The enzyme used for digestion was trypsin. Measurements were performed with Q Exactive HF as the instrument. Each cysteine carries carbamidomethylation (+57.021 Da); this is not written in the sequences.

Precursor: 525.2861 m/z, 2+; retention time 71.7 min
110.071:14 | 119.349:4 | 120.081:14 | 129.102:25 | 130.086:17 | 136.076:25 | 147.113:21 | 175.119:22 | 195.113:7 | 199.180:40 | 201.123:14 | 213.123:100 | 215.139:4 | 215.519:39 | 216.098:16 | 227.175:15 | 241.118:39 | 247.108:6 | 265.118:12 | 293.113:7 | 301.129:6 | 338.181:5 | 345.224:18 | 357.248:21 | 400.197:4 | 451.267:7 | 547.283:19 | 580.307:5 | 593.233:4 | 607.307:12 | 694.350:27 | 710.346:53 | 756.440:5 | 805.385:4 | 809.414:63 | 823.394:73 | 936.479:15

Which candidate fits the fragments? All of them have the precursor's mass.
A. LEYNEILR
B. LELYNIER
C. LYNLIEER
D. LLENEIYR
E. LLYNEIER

LLENEIYR, listed as D.

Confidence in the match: very high, 99%
Labelled peaks: y1 175.119 | y2 338.181 | y3 451.267 | y4 580.307 | y5 694.350 | y6 823.394 | y7 936.479 | b2 227.175 | y6-H2O 805.385 | a2 199.180 | Y immonium 136.076